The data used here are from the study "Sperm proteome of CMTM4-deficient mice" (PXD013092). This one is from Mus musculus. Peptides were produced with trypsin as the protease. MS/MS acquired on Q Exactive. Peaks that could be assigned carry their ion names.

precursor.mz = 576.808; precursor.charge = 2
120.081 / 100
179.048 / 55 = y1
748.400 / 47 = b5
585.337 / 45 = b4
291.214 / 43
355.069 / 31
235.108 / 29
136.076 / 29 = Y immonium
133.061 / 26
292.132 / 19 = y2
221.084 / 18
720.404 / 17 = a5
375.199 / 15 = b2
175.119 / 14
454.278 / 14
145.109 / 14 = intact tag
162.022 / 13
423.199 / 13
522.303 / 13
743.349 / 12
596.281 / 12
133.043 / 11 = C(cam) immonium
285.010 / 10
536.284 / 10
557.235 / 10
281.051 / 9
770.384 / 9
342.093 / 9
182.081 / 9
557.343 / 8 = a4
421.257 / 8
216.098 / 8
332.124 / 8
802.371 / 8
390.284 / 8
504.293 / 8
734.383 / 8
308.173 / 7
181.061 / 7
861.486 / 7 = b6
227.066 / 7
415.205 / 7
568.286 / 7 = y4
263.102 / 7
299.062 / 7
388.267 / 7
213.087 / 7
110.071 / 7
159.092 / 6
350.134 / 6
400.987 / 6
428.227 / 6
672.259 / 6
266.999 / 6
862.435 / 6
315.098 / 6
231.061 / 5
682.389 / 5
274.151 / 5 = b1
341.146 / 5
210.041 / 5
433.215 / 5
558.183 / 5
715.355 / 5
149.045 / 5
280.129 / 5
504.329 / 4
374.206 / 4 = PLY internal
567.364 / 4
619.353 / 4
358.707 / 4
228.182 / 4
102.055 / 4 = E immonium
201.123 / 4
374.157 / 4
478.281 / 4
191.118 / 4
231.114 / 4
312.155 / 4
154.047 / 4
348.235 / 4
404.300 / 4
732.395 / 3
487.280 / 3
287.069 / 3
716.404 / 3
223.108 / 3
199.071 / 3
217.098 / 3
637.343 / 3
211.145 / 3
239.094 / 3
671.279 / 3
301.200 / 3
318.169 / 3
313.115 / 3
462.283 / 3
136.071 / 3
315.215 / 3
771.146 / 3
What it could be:
- [iTRAQ4plex]-ETPLYILC[Carbamidomethyl] (95%)
Mods: an iTRAQ 4-plex tag on the N-terminus and carbamidomethylation on C8
Chemical formula: C50[13C]3H85N10[15N]O15S
Calculated monoisotopic mass: 1151.6018 Da
Backbone bonds with an ion: 6 of 7
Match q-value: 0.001
Residues the ladder does not order: P3-L4